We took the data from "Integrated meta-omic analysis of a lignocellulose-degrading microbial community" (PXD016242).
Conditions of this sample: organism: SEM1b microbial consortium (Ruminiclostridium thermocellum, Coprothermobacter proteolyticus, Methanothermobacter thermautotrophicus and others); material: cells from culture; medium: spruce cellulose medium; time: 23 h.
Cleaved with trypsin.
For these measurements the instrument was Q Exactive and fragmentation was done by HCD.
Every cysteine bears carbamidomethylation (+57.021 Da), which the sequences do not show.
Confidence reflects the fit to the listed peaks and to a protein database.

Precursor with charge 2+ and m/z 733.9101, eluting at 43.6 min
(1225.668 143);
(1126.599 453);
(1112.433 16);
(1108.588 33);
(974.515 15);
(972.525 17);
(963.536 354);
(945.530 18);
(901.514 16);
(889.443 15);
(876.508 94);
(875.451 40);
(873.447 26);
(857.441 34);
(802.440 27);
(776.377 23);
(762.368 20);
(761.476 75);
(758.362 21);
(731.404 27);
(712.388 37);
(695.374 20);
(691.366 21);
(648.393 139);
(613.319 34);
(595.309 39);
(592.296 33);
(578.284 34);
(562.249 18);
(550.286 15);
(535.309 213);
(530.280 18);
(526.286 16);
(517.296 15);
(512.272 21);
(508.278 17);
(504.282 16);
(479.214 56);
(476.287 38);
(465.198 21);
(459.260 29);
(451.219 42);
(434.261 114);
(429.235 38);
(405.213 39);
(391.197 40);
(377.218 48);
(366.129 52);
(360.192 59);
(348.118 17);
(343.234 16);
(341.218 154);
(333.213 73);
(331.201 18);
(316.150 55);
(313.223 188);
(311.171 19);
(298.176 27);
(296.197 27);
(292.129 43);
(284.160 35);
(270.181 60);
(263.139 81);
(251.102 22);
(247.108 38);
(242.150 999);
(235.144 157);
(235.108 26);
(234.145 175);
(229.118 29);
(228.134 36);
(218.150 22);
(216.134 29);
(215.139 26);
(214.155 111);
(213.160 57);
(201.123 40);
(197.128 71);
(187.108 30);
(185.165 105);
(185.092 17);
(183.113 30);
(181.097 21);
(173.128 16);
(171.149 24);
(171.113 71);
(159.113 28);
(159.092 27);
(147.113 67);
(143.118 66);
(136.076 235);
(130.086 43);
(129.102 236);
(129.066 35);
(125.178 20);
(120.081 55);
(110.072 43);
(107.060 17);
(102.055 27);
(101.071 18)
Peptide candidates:
- AGIVYSDIITTVSK	high
Mods: none
Formula: C66H111N15O22
Precursor mass error: +1.9 ppm
Bond coverage: 12 of 13
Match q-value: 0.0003
From protein: Glycogen synthase (glgA, A3DC42)
Location: 206-219
Taxon: Acetivibrio thermocellus
Precursor neutral mass: 1465.806 Da
Order not shown by the fragments: A1-G2
Annotation: b3 at 242.15, y10 at 1126.60, y9 at 963.54, y1-H2O at 129.10, Y immonium at 136.08, y5 at 535.31, a4 at 313.22, y2 at 234.15, int VY-CO at 235.14, b4 at 341.22, y11 at 1225.67, y6 at 648.39, y4 at 434.26, a3 at 214.16, int IV-CO at 185.17, y8 at 876.51, int VY at 263.14, y7 at 761.48, y3 at 333.21, int GI at 171.11, int IT-H2O at 197.13, y1 at 147.11, int GI-CO at 143.12, int GIV at 270.18, int IV at 213.16, int YSDI at 479.21, int SDI at 316.15, int YSD at 366.13, y1-NH3 at 130.09, int TV at 201.12, int SDII at 429.24, a5 at 476.29, b2 at 129.07, y10-H2O at 1108.59, int VS at 187.11, int TV-H2O at 183.11, int DI at 229.12, y2-H2O at 216.13, int VS-CO at 159.11, int IT at 215.14, int YS at 251.10, int VYSD at 465.20, y9-H2O at 945.53, a2 at 101.07, int YSD-H2O at 348.12, b5 at 504.28, int TV-CO at 173.13, y5-H2O at 517.30